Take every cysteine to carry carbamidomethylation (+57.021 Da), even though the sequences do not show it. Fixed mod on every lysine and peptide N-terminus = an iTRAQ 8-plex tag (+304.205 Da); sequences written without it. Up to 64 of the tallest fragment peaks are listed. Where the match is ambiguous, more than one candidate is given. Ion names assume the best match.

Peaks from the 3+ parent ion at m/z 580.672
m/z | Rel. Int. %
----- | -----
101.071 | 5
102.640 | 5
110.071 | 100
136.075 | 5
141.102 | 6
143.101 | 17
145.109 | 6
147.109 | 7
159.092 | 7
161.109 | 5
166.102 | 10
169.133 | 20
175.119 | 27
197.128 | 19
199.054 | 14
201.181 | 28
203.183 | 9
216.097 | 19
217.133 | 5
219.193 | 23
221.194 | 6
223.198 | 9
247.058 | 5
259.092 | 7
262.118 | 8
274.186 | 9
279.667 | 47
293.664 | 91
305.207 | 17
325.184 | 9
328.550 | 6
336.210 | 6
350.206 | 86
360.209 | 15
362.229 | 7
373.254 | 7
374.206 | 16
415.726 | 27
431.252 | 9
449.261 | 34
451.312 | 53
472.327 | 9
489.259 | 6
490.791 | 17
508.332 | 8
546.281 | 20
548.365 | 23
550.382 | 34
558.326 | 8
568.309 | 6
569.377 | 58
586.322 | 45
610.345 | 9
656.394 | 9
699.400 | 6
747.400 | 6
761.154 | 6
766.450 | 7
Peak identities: {"Imm-H": 110.071, "int. FN": 262.118, "b3^2+": 293.664, "b4^2+": 350.206, "b1": 362.229, "b5^2+": 415.726, "b2-18": 431.252, "b2": 449.261, "y1": 451.312, "b6^2+": 489.259, "b7^2+": 546.281, "y2": 550.382, "a3": 558.326, "b3-18": 568.309, "b3": 586.322, "b4": 699.400}
Possible sequences:
1. GSHLMFNVVK | 99%
Mods: only the fixed ones; Monoisotopic mass: 1739.0014 Da; Matched intensity: 50%; Bond coverage: 9 of 9; Taxon: Ctenopharyngodon idella; Stretches of unproven order: none

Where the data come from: For digestion, trypsin was used. The instrument was Q Exactive.